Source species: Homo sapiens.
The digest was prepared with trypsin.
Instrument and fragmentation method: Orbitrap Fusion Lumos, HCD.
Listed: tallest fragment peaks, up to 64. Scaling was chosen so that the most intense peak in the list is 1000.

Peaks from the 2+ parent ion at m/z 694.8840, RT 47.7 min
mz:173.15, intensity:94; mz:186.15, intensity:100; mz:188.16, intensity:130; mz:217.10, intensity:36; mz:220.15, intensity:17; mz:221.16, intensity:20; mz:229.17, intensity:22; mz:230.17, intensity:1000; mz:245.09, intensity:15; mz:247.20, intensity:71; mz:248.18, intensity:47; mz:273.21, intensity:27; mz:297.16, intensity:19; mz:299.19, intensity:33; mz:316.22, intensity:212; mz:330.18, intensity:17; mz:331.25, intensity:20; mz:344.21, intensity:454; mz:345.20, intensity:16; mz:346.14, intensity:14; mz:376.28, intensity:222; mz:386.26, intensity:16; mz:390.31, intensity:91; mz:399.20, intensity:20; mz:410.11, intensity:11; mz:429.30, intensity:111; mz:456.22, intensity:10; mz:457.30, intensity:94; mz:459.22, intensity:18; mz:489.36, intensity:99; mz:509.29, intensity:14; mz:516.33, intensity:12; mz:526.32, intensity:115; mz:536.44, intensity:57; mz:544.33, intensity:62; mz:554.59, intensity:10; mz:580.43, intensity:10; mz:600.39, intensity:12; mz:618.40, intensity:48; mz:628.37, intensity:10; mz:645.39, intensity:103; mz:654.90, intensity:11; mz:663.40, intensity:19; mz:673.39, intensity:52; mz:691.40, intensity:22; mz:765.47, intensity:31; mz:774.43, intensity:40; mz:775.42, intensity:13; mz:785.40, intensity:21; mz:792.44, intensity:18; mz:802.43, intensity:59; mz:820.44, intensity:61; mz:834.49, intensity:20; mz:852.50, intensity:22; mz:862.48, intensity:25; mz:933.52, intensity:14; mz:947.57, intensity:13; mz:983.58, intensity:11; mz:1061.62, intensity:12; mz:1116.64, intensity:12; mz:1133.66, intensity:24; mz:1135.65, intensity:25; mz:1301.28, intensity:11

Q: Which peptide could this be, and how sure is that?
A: (tmt)-NLS(ph)FEIK(tmt), 99%

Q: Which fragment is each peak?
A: 376.28 is y1, 489.36 is y2, 618.40 is y3, 765.47 is y4, 344.21 is b1, 457.30 is b2, 600.39 is y3-H2O, 834.49 is y5-H3PO4, 947.57 is y6-H3PO4, 526.32 is b3-H3PO4, 673.39 is b4-H3PO4, 802.43 is b5-H3PO4, 316.22 is a1, 429.30 is a2, 230.17 is cleaved tag

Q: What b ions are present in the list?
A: b1 and b2.